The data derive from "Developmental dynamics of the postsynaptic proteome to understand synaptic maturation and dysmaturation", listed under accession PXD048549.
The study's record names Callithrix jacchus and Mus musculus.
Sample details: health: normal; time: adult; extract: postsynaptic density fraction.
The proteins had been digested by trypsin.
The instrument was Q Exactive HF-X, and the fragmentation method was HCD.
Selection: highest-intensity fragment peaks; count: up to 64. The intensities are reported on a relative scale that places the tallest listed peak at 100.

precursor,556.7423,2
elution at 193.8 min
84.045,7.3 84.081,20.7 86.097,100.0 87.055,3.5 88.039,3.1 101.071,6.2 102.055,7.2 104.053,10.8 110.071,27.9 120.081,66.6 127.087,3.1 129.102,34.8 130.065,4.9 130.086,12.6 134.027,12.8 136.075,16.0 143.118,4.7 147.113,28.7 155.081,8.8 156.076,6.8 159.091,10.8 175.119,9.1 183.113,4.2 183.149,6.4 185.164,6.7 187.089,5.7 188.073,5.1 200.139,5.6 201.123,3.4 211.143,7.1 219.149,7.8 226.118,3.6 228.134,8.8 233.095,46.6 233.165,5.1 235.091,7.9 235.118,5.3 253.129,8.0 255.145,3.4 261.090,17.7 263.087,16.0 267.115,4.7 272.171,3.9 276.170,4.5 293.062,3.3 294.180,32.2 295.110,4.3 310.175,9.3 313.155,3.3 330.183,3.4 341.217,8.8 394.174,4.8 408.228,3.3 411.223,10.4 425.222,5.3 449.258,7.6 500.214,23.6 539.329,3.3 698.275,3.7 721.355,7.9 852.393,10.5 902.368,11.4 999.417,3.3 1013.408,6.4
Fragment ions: 147.113 y(1) | 310.175 y(2) | 411.223 y(3) | 721.355 y(5) | 852.393 y(6) | 1013.408 y(7) | 261.090 b(2) | 129.102 y(1)-H2O | 130.086 y(1)-NH3 | 233.095 a(2) | 84.081 Imm-K-NH3 | 104.053 Imm-M | 120.081 Imm-F | 136.075 Imm-Y
Top candidate: VC[+58.0055]MYFTYK (firm)
PTMs: carboxymethylation on C2 | Error: -1.6 ppm | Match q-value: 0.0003 | Order taken from the database: Y4-F5